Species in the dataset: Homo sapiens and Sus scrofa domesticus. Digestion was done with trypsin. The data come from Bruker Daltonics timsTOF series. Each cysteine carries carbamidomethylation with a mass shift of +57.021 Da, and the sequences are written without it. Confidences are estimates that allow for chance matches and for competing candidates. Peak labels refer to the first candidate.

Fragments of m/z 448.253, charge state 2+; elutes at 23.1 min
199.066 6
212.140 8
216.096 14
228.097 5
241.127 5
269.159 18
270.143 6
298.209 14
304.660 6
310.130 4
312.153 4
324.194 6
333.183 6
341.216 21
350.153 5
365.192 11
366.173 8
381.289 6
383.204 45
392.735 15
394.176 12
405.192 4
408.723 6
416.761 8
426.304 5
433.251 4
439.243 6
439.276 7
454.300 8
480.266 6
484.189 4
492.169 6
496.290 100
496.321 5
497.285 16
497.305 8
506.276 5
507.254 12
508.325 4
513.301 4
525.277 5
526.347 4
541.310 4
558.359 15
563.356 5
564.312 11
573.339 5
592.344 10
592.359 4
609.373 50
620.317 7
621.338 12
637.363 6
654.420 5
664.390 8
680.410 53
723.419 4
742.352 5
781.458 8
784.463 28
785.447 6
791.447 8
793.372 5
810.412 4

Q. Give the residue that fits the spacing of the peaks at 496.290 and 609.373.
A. For a gap of 113.083, the match is leucine or isoleucine (L/I), with residue mass 113.084.

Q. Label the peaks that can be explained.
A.
* 269.159 = y2
* 383.204 = y3
* 496.290 = y4
* 609.373 = y5
* 680.410 = y6
* 781.458 = y7
* 216.096 = b2
* 513.301 = b5
* 365.192 = y3-H2O
* 366.173 = y3-NH3
* 592.344 = y5-NH3
* 439.243 = precursor-H2O^2
* 341.216 = int. IIN
* 454.300 = int. IINI

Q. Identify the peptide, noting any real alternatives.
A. NTAIINIH [0.99]

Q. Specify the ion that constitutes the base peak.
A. The signal at m/z 496.290 is annotated y4: the last 4 residues (INIH), charge 1+.

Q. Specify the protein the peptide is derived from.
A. Gastrokine-2 (GKN2, Q86XP6, Homo sapiens), residues 47 to 54.

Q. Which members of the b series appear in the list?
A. b2 and b5.